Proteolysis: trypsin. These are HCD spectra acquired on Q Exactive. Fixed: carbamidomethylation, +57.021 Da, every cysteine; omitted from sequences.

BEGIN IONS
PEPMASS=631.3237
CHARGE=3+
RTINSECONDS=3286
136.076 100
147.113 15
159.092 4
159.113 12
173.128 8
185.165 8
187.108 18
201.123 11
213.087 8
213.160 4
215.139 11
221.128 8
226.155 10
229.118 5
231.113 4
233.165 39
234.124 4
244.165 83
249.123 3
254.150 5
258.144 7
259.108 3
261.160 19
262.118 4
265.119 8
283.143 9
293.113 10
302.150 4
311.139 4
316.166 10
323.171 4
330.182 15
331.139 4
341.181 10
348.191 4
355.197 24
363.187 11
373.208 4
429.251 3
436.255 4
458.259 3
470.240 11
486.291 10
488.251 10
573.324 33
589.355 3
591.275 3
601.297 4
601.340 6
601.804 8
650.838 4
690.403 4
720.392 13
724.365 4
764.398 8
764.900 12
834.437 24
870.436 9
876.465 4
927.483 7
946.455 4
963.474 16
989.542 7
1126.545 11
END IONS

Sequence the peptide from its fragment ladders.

A precursor at m/z 631.3237 with charge 3+ means a neutral mass of 1890.949 Da.

y ions read from the C-terminal end; the starting point is water plus a proton (19.018):
y1 147.113: +128.095 = K
y2 244.165: +97.052 = P
y3 373.208: +129.043 = E
y4 486.291: +113.083 = L/I
y5 573.324: +87.033 = S
y6 720.392: +147.068 = F
y7 834.437: +114.045 = N
y8 963.474: +129.037 = E
y9 1126.545: +163.071 = Y
Delta mass, final y ion to intact peptide (MH+): 765.41 = residues not identified by this step

b series, reading in from the N-terminus, initial value a proton (1.007):
b2 261.160: +260.153 = possibly F + L/I (order not shown)
b3 348.191: +87.031 = S

Joining the ladders at b 348.191 and y 1126.545: 418.23 = residues not identified by this step

These singly charged ions give only part of the sequence: [gap 260.153]S[gap 418.23]YENFSLEPK. Read L as L or I.

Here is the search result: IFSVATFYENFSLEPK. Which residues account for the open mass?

260.153 = IF (calculated 260.152)
418.23 = VATF (calculated 418.222)
Peptide mass: 1890.940 Da (calculated).

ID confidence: 0.99
Assigned peaks: 136.076: immonium Y | 244.165: y2 | 233.165: a2 | 573.324: y5 | 355.197: y3-18 | 834.437: y7 | 261.160: b2 | 187.108: y3^2+ | 963.474: y8 | 330.182: b3-18 | 147.113: y1 | 720.392: y6 | 1126.545: y9 | 201.123: SL internal | 293.113: YE internal | 486.291: y4 | 226.155: y2-18 | 283.143: FY-28 internal | 265.119: YE-28 internal | 221.128: TF-28 internal | 173.128: SL-28 internal | 258.144: SVA internal | 601.340: b6-18 | 311.139: FY internal | 348.191: b3 | 946.455: y8-17 | 231.113: TF-18 internal | 234.124: NF-28 internal | 373.208: y3 | 262.118: NF internal | 249.123: TF internal | 429.251: b4-18